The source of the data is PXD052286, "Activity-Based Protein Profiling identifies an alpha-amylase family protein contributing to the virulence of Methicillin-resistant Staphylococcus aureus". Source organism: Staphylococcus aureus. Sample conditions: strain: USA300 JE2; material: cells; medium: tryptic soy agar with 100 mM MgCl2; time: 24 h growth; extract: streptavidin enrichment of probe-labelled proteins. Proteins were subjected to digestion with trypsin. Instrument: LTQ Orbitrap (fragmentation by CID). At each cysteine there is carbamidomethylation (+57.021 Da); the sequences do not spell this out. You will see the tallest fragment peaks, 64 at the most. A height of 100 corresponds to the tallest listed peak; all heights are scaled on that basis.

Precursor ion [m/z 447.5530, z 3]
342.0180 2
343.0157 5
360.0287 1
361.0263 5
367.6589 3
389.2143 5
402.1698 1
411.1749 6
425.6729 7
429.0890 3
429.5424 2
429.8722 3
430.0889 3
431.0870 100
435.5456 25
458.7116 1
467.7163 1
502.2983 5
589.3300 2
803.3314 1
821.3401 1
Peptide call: ELHEQDSLQNK
Match probability: 90%
Competing matches: none in contention
Elemental formula: C55H89N17O22
Theoretical neutral mass: 1339.6368 Da
Mass error: +0.3 ppm
Cleavages seen: 3 of 10
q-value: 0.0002
From protein: tRNA pseudouridine synthase B (truB, P65854)
Protein's organism: Staphylococcus aureus
Stretches of unproven order: E1-D6, Q9-K11
Fragment ions: b(6)-H2O++ 367.6589, y(3) 389.2143, b(7)-H2O++ 411.1749, b(8)-H2O++ 467.7163, y(4) 502.2983, y(5) 589.3300, b(7)-H2O 821.3401